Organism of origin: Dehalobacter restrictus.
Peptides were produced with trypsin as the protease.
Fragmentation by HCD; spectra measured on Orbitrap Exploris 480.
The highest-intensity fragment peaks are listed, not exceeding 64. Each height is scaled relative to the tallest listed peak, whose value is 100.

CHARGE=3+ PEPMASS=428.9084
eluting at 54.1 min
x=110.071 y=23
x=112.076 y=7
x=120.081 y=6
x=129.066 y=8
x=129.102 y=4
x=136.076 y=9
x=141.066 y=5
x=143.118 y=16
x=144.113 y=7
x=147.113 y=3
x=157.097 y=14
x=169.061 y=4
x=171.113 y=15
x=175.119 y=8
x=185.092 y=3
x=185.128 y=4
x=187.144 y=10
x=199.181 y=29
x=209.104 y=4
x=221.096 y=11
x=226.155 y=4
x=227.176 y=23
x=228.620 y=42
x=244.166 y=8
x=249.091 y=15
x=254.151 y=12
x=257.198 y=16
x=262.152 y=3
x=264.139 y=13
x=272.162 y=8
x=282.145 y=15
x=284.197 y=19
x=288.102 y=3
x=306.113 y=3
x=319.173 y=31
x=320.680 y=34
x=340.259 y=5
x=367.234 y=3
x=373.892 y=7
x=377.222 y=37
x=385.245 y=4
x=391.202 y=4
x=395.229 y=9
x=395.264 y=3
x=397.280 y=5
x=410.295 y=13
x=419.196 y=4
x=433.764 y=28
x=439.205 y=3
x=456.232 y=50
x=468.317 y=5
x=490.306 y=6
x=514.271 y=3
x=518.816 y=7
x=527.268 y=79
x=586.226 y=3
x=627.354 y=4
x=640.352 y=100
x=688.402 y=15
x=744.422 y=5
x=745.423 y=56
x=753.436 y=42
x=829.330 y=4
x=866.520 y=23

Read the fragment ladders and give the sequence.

The precursor is at m/z 428.9084, its charge is 3+, and its neutral mass is 1283.703 Da.

From a start of water plus a proton (19.018), the y ions read from the C-terminal end:
y1 175.119: +156.101 = R
y2 262.152: +87.033 = S
y3 319.173: +57.021 = G
y4 456.232: +137.059 = H
y5 527.268: +71.036 = A
y6 640.352: +113.084 = L/I
y7 753.436: +113.084 = L/I
y8 866.520: +113.084 = L/I
From the final y ion to the full peptide (MH+): 418.19 = a stretch that the mass alone does not identify

The b series goes from the N-terminus, and its starting value is a proton (1.007):
b2 249.091: +248.084 = maybe M(+15.99) + T; order not shown
b3 306.113: +57.022 = G
b4 419.196: +113.083 = L/I

Putting the steps together: (248.084 Da)GLLLLAHGSR. This is not a full sequence. Any L could be I.

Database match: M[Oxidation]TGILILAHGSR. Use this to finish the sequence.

248.084 = M[Oxidation]T (calculated 248.083)
The peptide's calculated mass is 1283.702 Da.

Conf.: 99%
Fragment matches: 640.352 (y6+), 527.268 (y5+), 456.232 (y4+), 753.436 (y7+), 228.620 (y4++), 377.222 (y7++), 320.680 (y6++), 319.173 (y3+), 199.181 (internal IL-CO), 433.764 (y8++), 227.176 (internal IL), 866.520 (y8+), 110.071 (H immonium), 284.197 (internal GIL), 143.118 (internal GI-CO), 249.091 (b2+), 171.113 (internal GI), 264.139 (y5++), 254.151 (internal TGI-H2O), 221.096 (a2+), 175.119 (y1+), 272.162 (internal TGI), 518.816 (y10++), 490.306 (y9++), 340.259 (internal ILI), 397.280 (internal GILI), 185.128 (internal LA), 419.196 (b4+), 627.354 (b6-H2O+), 209.104 (internal AH), 385.245 (internal TGIL), 391.202 (a4+), 306.113 (b3+), 262.152 (y2+), 514.271 (b5-H2O+), 185.092 (b2-CH4SO+), 439.205 (y4-NH3+), 288.102 (b3-H2O+)